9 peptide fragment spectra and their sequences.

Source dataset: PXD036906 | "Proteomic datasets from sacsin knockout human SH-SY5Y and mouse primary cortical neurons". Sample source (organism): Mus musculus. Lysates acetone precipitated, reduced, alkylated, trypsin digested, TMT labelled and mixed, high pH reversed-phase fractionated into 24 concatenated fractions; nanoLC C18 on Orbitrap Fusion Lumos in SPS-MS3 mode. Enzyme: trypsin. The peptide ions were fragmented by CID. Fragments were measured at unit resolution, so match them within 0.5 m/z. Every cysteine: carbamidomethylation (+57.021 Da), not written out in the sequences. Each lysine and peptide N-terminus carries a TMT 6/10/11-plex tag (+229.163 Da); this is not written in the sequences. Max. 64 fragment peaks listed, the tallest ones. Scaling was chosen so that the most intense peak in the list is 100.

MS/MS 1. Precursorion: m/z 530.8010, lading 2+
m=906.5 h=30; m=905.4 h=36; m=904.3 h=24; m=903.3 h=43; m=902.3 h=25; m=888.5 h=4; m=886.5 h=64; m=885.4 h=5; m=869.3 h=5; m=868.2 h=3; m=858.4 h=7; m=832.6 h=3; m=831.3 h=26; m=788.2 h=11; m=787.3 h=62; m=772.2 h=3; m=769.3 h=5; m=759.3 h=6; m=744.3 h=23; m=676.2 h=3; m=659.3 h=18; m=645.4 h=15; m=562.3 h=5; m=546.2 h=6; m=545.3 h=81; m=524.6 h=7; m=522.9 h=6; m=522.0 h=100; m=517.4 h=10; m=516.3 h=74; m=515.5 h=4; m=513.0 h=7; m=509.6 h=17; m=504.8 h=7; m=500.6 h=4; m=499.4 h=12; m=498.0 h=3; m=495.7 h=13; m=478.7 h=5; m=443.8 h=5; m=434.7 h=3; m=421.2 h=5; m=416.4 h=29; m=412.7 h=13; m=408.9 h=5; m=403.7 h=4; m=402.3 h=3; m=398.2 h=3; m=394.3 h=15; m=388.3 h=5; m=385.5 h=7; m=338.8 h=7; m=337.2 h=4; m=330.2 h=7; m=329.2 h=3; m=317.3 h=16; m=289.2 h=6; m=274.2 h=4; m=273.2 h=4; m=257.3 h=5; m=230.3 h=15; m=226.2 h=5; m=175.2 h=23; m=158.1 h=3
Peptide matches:
#1 SVENQVR	0.99
Elemental formula: C41[13C]4H78N13[15N]O15 | Share of listed intensity explained: 57% | Cleavages seen: 6 of 6 | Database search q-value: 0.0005 | From protein: Beclin-1 (Becn1, O88597) | Location: 247-253 | Protein's organism: Mus musculus | Precursor neutral mass: 1059.587 Da
Fragment matches: 158.1 [y_1-17], 175.2 [y_1], 289.2 [a_1], 317.3 [b_1], 388.3 [a_2], 398.2 [b_2-18], 402.3 [y_3], 416.4 [b_2], 499.4 [y_4-17], 516.3 [y_4], 522.0 [p-18^2], 545.3 [b_3], 546.2 [b_3 13C], 645.4 [y_5], 659.3 [b_4], 744.3 [y_6], 769.3 [b_5-18], 787.3 [b_5], 788.2 [b_5 13C], 886.5 [b_6]

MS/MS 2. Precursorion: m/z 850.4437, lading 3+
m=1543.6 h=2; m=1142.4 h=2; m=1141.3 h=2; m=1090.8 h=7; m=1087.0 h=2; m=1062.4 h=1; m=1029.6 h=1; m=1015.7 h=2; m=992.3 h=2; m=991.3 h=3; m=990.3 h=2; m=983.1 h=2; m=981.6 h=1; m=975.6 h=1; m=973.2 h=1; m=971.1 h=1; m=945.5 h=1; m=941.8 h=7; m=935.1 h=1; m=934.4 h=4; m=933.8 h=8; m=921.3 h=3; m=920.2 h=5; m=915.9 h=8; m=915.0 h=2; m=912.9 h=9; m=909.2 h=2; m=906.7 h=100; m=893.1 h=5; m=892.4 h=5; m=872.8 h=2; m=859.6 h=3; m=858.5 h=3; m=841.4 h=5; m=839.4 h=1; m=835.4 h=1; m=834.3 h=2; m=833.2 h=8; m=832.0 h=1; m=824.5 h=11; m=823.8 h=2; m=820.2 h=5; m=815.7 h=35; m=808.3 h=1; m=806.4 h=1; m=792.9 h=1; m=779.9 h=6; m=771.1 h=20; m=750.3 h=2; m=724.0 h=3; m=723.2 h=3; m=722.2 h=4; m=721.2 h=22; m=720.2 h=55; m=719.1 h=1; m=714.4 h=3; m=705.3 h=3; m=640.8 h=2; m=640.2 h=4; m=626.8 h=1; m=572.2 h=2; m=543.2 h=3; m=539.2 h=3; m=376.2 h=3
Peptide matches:
#1 DPTPSMLGLCGSLASIPSCK	0.99
Elemental formula: C103[13C]8H187N25[15N]2O34S3 | Share of listed intensity explained: 68% | Cleavages seen: 8 of 19 | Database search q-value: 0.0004 | From protein: RUN domain-containing protein 3A (Rundc3a, O08576) | Location: 402-421 | Protein's organism: Mus musculus | Precursor neutral mass: 2548.309 Da
Fragment matches: 376.2 [y_1], 543.2 [b_3], 640.2 [b_4], 714.4 [b_12-18^2], 720.2 [y_4], 721.2 [y_4 13C], 771.1 [b_13-18^2], 779.9 [b_13^2], 815.7 [b_14^2], 833.2 [y_5], 834.3 [y_5 13C], 906.7 [b_16-18^2], 915.9 [b_16^2], 920.2 [y_6], 921.3 [y_6 13C], 991.3 [y_7], 992.3 [y_7 13C], 1141.3 [b_9]

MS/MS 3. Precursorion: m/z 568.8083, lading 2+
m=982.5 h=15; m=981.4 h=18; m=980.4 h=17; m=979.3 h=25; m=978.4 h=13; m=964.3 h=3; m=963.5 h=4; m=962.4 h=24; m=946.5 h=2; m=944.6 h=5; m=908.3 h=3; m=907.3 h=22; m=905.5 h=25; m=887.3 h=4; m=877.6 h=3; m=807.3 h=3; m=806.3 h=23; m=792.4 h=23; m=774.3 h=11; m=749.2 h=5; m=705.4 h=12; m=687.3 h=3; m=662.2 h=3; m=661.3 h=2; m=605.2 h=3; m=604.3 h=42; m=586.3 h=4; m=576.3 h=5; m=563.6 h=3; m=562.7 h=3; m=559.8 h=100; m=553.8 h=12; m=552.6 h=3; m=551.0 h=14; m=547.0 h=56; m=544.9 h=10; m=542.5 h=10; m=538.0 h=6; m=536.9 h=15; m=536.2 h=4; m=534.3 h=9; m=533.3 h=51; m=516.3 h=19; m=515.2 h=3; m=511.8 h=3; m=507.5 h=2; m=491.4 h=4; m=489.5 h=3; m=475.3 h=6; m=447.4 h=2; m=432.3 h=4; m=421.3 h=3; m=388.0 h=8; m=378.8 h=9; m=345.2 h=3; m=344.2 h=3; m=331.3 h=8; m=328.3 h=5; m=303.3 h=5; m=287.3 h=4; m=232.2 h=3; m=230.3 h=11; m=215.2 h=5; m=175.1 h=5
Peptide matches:
#1 TGSETSLGR	0.99
Elemental formula: C43[13C]4H82N13[15N]O18 | Share of listed intensity explained: 56% | Cleavages seen: 7 of 8 | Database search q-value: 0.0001 | From protein: Mitochondrial fission factor (Mff, A0A1S6GWG0) | Location: 5-13 | Protein's organism: Mus musculus | Precursor neutral mass: 1135.602 Da
Fragment matches: 175.1 [y_1], 215.2 [y_2-17], 232.2 [y_2], 303.3 [a_1], 331.3 [b_1], 345.2 [y_3], 432.3 [y_4], 447.4 [a_3], 475.3 [b_3], 515.2 [y_5-18], 516.3 [y_5-17], 533.3 [y_5], 534.3 [y_5 13C], 559.8 [p-18^2], 576.3 [a_4], 586.3 [b_4-18], 604.3 [b_4], 605.2 [b_4 13C], 687.3 [b_5-18], 705.4 [b_5], 774.3 [b_6-18], 792.4 [b_6], 806.3 [y_8], 807.3 [y_8 13C], 905.5 [b_7], 944.6 [b_8-18], 962.4 [b_8], 963.5 [b_8 13C]

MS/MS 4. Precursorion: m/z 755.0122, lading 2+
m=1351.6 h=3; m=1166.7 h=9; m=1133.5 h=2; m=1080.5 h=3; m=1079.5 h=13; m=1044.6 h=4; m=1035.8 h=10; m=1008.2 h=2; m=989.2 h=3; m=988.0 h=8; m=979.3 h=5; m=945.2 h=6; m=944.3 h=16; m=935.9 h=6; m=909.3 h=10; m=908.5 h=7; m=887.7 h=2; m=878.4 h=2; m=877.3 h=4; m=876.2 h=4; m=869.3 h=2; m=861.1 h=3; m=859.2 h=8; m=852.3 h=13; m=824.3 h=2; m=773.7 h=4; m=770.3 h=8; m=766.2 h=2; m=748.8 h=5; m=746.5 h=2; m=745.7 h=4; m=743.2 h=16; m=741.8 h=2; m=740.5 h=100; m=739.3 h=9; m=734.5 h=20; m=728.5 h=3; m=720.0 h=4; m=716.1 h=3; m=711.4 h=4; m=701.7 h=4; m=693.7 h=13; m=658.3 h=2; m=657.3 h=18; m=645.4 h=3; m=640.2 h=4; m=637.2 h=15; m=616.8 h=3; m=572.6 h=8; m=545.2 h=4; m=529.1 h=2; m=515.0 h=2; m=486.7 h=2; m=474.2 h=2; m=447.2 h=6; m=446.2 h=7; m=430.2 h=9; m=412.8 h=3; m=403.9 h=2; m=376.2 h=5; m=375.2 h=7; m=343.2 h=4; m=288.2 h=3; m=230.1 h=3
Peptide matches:
#1 LSPLVLPIAK	0.99
Elemental formula: C67[13C]8H131N13[15N]2O16 | Share of listed intensity explained: 22% | Cleavages seen: 6 of 9 | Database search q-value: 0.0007 | From protein: Unconventional myosin-XVI (Myo16, Q5DU14) | Location: 343-352 | Protein's organism: Mus musculus | Precursor neutral mass: 1508.010 Da
Fragment matches: 343.2 [b_1], 430.2 [b_2], 657.3 [y_4], 658.3 [y_4 13C], 711.4 [a_5], 739.3 [b_5], 770.3 [y_5], 852.3 [b_6], 869.3 [y_6], 1044.6 [b_8-18], 1079.5 [y_8], 1080.5 [y_8 13C], 1133.5 [b_9], 1166.7 [y_9]

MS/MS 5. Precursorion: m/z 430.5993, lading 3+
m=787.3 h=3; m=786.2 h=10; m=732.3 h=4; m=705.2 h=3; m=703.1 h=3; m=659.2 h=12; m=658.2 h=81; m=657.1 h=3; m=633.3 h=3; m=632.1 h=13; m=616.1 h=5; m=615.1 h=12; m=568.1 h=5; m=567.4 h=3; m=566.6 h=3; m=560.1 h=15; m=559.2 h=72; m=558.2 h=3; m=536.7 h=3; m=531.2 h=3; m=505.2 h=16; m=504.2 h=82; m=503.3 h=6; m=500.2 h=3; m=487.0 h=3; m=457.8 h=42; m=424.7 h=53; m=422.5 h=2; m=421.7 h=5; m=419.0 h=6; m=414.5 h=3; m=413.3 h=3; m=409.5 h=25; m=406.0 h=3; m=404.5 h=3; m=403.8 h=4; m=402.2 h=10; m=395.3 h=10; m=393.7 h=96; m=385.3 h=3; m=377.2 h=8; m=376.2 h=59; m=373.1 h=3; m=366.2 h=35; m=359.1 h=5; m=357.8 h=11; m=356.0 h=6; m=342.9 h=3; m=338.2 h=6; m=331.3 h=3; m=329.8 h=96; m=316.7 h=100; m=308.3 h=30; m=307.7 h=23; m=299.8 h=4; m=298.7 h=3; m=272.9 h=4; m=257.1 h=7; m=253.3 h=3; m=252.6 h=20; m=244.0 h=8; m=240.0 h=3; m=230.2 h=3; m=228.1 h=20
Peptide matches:
#1 ETVVQQK	0.95
Elemental formula: C51[13C]8H102N12[15N]2O17 | Share of listed intensity explained: 74% | Cleavages seen: 4 of 6 | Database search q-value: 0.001 | From protein: Neuronal pentraxin-2 (Nptx2, O70340) | Location: 69-75 | Protein's organism: Mus musculus | Precursor neutral mass: 1288.776 Da
Fragment matches: 252.6 [y_2^2], 316.7 [y_3^2], 329.8 [b_4^2], 366.2 [y_4^2], 376.2 [y_1], 377.2 [y_1 13C], 393.7 [b_5^2], 424.7 [p-18^3], 457.8 [b_6^2], 504.2 [y_2], 505.2 [y_2 13C], 531.2 [a_3], 559.2 [b_3], 560.1 [b_3 13C], 632.1 [y_3], 633.3 [y_3 13C], 658.2 [b_4], 659.2 [b_4 13C], 786.2 [b_5], 787.3 [b_5 13C]

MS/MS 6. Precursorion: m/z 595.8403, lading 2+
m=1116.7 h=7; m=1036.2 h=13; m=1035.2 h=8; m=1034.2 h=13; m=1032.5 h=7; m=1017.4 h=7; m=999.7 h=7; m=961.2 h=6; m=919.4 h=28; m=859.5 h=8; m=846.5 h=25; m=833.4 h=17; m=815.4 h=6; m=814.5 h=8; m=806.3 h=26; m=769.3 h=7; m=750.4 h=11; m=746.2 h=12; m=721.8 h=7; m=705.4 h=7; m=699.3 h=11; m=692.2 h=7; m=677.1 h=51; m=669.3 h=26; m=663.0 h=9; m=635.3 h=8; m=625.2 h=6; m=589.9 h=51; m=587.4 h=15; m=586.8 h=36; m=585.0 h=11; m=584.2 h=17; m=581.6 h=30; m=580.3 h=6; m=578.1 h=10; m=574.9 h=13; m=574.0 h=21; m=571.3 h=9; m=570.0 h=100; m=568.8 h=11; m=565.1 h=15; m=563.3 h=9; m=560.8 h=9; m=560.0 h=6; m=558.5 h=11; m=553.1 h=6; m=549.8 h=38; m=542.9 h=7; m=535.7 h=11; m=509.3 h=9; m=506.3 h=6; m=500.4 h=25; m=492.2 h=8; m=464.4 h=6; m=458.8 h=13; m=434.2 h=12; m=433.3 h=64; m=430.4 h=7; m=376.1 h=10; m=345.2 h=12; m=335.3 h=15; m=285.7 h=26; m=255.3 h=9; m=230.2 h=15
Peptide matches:
#1 DFTVNLPR	0.95
Elemental formula: C51[13C]4H88N13[15N]O15 | Share of listed intensity explained: 16% | Cleavages seen: 5 of 7 | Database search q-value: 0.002 | From protein: 4-galactosyl-N-acetylglucosaminide 3-alpha-L-fucosyltransferase 9 (Fut9, O88819) | Location: 321-328 | Protein's organism: Mus musculus | Precursor neutral mass: 1189.666 Da
Fragment matches: 345.2 [b_1], 464.4 [a_2], 492.2 [b_2], 580.3 [y_5-18], 586.8 [p-18^2], 692.2 [b_4], 699.3 [y_6], 806.3 [b_5], 846.5 [y_7], 919.4 [b_6]

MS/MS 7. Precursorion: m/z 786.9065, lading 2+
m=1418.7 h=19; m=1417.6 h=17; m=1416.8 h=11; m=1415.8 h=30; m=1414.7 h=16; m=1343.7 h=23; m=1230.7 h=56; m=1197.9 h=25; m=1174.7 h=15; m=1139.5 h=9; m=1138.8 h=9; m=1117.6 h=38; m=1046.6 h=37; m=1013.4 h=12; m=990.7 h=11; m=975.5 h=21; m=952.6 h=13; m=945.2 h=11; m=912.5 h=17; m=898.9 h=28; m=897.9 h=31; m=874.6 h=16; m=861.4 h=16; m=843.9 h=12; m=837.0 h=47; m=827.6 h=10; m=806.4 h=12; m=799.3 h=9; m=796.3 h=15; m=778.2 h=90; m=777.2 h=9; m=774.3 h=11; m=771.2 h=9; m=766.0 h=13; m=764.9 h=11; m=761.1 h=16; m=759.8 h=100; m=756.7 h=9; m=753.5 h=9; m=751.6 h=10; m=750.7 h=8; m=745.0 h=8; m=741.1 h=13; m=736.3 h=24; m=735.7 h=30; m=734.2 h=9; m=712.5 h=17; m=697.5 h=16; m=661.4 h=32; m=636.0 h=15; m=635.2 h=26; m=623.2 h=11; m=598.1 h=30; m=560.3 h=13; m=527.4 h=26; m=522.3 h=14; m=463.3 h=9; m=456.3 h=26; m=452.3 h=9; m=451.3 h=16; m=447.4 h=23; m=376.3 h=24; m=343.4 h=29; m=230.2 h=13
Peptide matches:
#1 GFCGWLCSK	0.99
Elemental formula: C65[13C]8H111N15[15N]2O17S2 | Share of listed intensity explained: 13% | Cleavages seen: 5 of 8 | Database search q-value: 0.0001 | From protein: Transmembrane protein 169 (Tmem169, Q8BG50) | Location: 251-259 | Protein's organism: Mus musculus | Precursor neutral mass: 1571.798 Da
Fragment matches: 376.3 [y_1], 463.3 [y_2], 623.2 [y_3], 736.3 [y_4], 778.2 [p-18^2], 1139.5 [y_7]

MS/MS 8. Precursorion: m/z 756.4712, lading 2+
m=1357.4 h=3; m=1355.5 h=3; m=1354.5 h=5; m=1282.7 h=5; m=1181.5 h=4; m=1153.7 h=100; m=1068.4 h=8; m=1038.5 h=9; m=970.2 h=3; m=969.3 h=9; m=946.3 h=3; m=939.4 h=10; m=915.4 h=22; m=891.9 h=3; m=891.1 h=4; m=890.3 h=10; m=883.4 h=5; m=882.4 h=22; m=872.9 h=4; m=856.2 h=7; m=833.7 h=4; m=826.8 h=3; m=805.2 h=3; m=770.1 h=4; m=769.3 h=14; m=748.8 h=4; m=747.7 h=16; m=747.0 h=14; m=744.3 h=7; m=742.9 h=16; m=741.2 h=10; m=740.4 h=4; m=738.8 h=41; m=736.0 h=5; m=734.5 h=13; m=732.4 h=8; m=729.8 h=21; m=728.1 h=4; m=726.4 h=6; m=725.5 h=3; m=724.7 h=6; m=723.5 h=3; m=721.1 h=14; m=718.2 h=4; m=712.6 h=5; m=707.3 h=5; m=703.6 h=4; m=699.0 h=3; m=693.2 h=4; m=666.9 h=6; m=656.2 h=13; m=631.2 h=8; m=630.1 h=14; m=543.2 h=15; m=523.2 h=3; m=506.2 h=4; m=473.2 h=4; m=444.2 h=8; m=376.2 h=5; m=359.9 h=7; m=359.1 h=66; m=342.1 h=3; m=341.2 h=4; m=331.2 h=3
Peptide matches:
#1 TLVLLLGVDPSR	0.99
Elemental formula: C66[13C]4H123N16[15N]O19 | Share of listed intensity explained: 53% | Cleavages seen: 9 of 11 | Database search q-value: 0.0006 | From protein: Serine/threonine-protein kinase mTOR (Mtor, Q9JLN9) | Location: 1672-1683 | Protein's organism: Mus musculus | Precursor neutral mass: 1510.928 Da
Fragment matches: 331.2 [b_1], 359.1 [y_3], 359.9 [y_3 13C], 444.2 [b_2], 543.2 [b_3], 630.1 [y_6], 656.2 [b_4], 741.2 [a_5], 747.0 [p-18^2], 769.3 [b_5], 770.1 [b_5 13C], 856.2 [y_8], 882.4 [b_6], 883.4 [b_6 13C], 939.4 [b_7], 969.3 [y_9], 970.2 [y_9 13C], 1038.5 [b_8], 1068.4 [y_10], 1153.7 [b_9], 1181.5 [y_11]

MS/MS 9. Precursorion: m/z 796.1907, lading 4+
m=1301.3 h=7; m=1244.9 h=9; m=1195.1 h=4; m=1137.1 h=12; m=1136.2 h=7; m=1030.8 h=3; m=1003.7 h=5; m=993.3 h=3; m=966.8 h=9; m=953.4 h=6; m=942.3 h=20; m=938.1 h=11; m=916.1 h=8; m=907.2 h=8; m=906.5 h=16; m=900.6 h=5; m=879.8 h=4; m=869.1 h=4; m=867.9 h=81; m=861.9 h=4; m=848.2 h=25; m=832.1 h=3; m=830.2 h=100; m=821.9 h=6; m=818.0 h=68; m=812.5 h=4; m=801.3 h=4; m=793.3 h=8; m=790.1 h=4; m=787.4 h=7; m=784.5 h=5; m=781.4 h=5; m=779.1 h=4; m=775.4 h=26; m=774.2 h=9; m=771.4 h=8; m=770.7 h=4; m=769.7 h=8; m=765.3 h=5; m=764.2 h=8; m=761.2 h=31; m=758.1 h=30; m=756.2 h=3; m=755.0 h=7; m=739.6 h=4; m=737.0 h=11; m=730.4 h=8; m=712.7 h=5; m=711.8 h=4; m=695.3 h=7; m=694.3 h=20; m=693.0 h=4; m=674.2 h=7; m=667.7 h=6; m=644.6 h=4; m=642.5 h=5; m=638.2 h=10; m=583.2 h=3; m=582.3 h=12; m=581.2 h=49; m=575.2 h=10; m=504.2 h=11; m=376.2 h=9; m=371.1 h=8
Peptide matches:
#1 QHLGQQGADEEVIPVTQETVVLPIPVR	0.99
Elemental formula: C138[13C]4H234N37[15N]O44 | Share of listed intensity explained: 37% | Cleavages seen: 9 of 26 | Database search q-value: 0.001 | Precursor neutral mass: 3180.734 Da
Fragment matches: 371.1 [y_3], 581.2 [y_5], 582.3 [y_5 13C], 694.3 [y_6], 695.3 [y_6 13C], 711.8 [b_11^2], 761.2 [b_12^2], 774.2 [y_14^2], 775.4 [b_5-18 or y_7-18], 793.3 [b_5 or y_7], 818.0 [b_13^2], 916.1 [b_15^2], 942.3 [y_26^3], 966.8 [b_16^2], 1244.9 [b_21^2], 1301.3 [b_22^2]